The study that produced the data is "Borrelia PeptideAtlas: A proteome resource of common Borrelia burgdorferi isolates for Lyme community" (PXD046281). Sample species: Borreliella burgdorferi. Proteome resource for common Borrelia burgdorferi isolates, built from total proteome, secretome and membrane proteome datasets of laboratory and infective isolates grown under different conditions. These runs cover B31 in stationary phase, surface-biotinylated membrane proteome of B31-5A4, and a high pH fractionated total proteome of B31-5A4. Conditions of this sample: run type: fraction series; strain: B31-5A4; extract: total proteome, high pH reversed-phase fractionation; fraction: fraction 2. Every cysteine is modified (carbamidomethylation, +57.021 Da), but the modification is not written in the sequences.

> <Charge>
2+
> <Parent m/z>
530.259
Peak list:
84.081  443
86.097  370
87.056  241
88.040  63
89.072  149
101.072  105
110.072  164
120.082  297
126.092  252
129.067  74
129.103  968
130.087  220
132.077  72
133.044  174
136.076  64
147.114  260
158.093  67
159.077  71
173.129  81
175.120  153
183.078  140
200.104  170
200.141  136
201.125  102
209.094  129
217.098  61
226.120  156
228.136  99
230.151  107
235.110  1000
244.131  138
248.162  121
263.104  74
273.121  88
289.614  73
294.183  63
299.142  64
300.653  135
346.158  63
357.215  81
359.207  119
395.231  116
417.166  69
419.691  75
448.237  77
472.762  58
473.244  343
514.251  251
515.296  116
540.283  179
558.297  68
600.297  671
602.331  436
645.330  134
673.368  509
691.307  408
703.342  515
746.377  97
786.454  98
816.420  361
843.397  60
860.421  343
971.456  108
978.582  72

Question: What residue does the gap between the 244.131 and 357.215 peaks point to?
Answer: The residue mass of leucine or isoleucine (L/I) is 113.084, which matches the gap of 113.084.

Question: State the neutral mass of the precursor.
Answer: By the relation M = (m/z − 1.00728) × 2, M is 1058.503 Da.

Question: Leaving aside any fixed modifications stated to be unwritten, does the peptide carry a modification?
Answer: Yes, modified as follows: deamidation on N2 and oxidation on M4.

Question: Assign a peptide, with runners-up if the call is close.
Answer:
- KN(+0.98)IM(+15.99)FDFK - high, 90%

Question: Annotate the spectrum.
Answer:
* 84.081 = immonium K-NH3
* 86.097 = immonium L/I
* 88.040 = immonium D
* 120.082 = immonium F
* 129.103 = y1-H2O+
* 130.087 = y1-NH3+
* 147.114 = y1+
* 226.120 = b2-H2O+
* 244.131 = b2+
* 294.183 = y2+
* 357.215 = b3+